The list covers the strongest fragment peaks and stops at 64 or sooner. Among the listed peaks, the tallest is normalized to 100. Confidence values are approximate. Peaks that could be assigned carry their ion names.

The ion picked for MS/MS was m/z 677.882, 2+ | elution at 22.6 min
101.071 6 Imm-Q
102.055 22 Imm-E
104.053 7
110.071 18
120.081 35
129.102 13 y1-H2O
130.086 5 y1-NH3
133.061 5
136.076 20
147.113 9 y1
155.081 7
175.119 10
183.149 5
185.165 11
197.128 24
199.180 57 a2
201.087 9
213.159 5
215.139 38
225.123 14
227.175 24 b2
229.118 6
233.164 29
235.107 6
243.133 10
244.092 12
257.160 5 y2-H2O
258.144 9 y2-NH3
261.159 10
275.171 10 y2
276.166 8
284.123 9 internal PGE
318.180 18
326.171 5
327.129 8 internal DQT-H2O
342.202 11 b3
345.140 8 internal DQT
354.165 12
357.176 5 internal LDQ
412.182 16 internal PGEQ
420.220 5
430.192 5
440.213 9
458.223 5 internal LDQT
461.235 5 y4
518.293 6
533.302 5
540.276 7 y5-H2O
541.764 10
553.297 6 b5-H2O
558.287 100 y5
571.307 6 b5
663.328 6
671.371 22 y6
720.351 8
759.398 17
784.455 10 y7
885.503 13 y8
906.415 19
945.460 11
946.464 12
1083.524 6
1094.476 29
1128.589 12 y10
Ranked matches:
1) LLDQTLLPGEQK	0.99
Modifications: none | Chemical formula: C60H103N15O20 | Calculated monoisotopic mass: 1353.7504 Da | Matched intensity: 46% | Backbone bonds with an ion: 9 of 11 | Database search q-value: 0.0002 | Protein match: Methylthioribose-1-phosphate isomerase (mtnA, A3DD27) | Protein positions: 13-24 | Observed mass: 1353.749 Da | Residues whose order the peaks leave open: G9-E10
Probable second peptide in the scan: ELEAYVLEHGEPEITSGR (3+), giving 175.119: y1, 243.133: b2, 420.220: y4, 533.302: y5, 759.398: y7, 945.460: y9

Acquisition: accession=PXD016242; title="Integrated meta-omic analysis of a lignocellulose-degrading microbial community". The sample: organism: SEM1b microbial consortium (Ruminiclostridium thermocellum, Coprothermobacter proteolyticus, Methanothermobacter thermautotrophicus and others); material: cells from culture; medium: spruce cellulose medium; time: 18 h. Proteins were cut into peptides with trypsin. Which instrument and fragmentation? Q Exactive and HCD.